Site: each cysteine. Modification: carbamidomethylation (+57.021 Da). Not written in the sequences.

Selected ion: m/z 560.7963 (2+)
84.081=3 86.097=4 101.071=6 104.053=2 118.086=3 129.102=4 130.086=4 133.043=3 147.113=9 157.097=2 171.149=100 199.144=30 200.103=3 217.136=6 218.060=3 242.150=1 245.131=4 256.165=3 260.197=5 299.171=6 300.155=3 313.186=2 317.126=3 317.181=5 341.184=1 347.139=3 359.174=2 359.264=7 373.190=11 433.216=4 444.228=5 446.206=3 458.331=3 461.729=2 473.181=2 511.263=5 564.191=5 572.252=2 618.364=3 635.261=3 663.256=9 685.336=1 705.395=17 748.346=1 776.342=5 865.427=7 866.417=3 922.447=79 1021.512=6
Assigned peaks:
147.11  y1
260.20  y2
359.26  y3
458.33  y4
618.36  y5
705.40  y6
865.43  y7
433.22  y7 2+
922.45  y8
461.73  y8 2+
1021.51  y9
511.26  y9 2+
199.14  b2
256.17  b3
663.26  b6
129.10  y1-H2O
130.09  y1-NH3
171.15  a2
635.26  a6
157.10  int VG
218.06  int GC
317.13  int VGC
347.14  int SCV
359.17  int CVV
446.21  int SCVV
84.08  imm(K-NH3)
86.10  imm(L/I)
133.04  imm(C(cam))
Peptide call: VVGCSCVVIK
Probability: 0.99
Calculated monoisotopic mass: 1119.5780 Da; Intensity explained: 81%; Bond coverage: 9 of 9; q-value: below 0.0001; Protein match: 40S ribosomal protein S12 (NEZAVI_LOCUS9697, A0A9P0HEM0); Position in protein: 105-114; Organism: Nezara viridula; Precursor neutral mass: 1119.578 Da; Residues the ladder does not order: none

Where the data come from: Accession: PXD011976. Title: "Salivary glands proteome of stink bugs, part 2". Source species: Nezara viridula. Conditions of this sample: material: salivary glands; sex and stage: mature female; extract: soluble protein extract, trypsin digest. Enzymatic digestion was performed using trypsin. The peptides were measured on Q Exactive Plus.